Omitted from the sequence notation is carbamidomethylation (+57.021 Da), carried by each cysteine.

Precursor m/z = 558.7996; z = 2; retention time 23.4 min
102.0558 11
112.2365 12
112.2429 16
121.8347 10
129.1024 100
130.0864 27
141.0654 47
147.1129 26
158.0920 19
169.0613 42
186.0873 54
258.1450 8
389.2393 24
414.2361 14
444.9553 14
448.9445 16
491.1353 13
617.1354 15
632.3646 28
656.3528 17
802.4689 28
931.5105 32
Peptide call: ANEGLDKIEK
Certainty: 99%
Modified residues: none; Monoisotopic mass: 1115.5823 Da; Precursor error: +2.1 ppm; Observed mass: 1115.585 Da; Order not shown by the fragments: A1-N2, G4-L5, D6-K7, I8-E9
Fragment ions:
m/z 102.06: E immonium
m/z 129.10: y1-H2O
m/z 130.09: y1-NH3
m/z 147.11: y1
m/z 158.09: a2
m/z 169.06: b2-NH3
m/z 186.09: b2
m/z 258.15: y2-H2O
m/z 389.24: y3
m/z 414.24: int. GLDK
m/z 632.36: y5
m/z 802.47: y7
m/z 931.51: y8

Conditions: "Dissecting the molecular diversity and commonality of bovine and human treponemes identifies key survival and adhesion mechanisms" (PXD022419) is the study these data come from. Sample conditions: organism: Treponema pedis; material: cell pellet. Proteolysis: trypsin. Spectra from Q Exactive.